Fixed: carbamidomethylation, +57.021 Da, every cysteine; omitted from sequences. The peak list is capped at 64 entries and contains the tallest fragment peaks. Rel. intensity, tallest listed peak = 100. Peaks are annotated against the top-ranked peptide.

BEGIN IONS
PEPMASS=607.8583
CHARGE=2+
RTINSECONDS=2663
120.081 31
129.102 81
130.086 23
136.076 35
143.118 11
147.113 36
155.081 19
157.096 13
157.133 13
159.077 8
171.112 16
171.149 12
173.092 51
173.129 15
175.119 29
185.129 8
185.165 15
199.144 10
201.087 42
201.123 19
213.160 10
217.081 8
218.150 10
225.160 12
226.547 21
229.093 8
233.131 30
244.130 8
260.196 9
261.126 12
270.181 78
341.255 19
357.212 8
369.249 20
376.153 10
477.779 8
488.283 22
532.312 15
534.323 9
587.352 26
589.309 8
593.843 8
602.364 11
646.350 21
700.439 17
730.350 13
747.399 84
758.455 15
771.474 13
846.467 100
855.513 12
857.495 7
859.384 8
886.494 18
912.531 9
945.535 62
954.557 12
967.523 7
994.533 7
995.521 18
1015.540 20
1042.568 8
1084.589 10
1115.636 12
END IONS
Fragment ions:
| m/z | ion |
|---|---|
| 846.467 | y9 |
| 747.399 | y8 |
| 129.102 | a2 |
| 270.181 | b3 |
| 945.535 | y10 |
| 147.113 | y1 |
| 130.086 | y1-NH3 |
| 646.350 | y7 |
| 369.249 | b4 |
| 341.255 | a4 |
| 201.123 | internal VT |
| 171.112 | internal GI |
| 173.129 | internal VT-CO |
| 532.312 | y6 |
| 185.165 | internal IV-CO |
| 157.096 | b2 |
| 1115.636 | y12 |
| 171.149 | internal VV-CO |
| 143.118 | internal GI-CO |
| 199.144 | internal VV |
| 213.160 | internal IV |
| 260.196 | y2 |
| 159.077 | internal GT |
| 229.093 | internal NGG |
First choice: VGIVVTNGGGTIK
Reliability: confident
Modified residues: none; Formula: C53H95N15O17; Calculated monoisotopic mass: 1213.7030 Da; Mass error: -0.8 ppm; Explained intensity: 53%; Backbone bonds with an ion: 9 of 12; Protein: NADPH-dependent FMN reductase (Ferpe_0622, H9UB58); Protein positions: 107-119; Taxon: Fervidobacterium pennivorans; Neutral mass: 1213.702 Da; Order not fixed by the main ion series: G8-T11
Further peaks fit a co-eluting peptide: AEEDALVNNIK (2+, m/z 608.31): b2 201.087, y4 488.283, y5 587.352, y6 700.439, y7 771.474, y8 886.494, y9 1015.540

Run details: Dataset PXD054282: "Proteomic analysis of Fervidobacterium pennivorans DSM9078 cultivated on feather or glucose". The sample was prepared from Fervidobacterium pennivorans DSM 9078. Conditions of this sample: strain: DSM 9078; genome: CP003260. The sample was digested using trypsin. The mass spectrometer was Orbitrap Exploris 480.